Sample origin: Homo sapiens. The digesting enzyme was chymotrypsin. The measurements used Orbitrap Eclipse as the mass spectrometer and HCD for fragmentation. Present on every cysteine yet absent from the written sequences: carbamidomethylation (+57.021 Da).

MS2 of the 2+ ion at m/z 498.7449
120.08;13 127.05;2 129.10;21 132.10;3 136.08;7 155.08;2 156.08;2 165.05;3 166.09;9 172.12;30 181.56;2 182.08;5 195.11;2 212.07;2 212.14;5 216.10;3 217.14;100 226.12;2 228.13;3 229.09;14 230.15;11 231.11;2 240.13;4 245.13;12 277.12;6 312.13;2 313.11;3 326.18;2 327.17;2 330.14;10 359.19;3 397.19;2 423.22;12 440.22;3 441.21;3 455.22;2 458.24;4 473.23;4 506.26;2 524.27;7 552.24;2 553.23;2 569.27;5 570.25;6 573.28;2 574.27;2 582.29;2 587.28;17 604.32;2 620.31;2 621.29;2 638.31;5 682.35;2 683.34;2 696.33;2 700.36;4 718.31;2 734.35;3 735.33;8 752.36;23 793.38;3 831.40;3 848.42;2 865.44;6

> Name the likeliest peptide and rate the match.
MINNTKEF (firm)

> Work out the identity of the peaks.
m/z 120.08: immonium F
m/z 166.09: y1
m/z 212.14: internal TK-H2O
m/z 216.10: internal NT
m/z 217.14: a2
m/z 228.13: internal IN
m/z 229.09: internal NN
m/z 230.15: internal TK
m/z 245.13: b2
m/z 277.12: y2-H2O
m/z 312.13: internal NNT-H2O
m/z 330.14: internal NNT
m/z 423.22: y3
m/z 458.24: internal NNTK
m/z 473.23: internal NTKE
m/z 506.26: y4-H2O
m/z 524.27: y4
m/z 574.27: b5
m/z 621.29: y5-NH3
m/z 638.31: y5
m/z 734.35: y6-H2O
m/z 735.33: y6-NH3
m/z 752.36: y6
m/z 831.40: b7
m/z 848.42: y7-NH3
m/z 865.44: y7

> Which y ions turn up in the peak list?
y1, y3, y4, y5, y6 and y7.

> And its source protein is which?
Dynamin-1 (DNM1, Q05193), residues 689 to 696.

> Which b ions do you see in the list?
b2, b5 and b7.

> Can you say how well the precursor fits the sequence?
Theory gives m/z 498.7446; the error is then +0.6 ppm.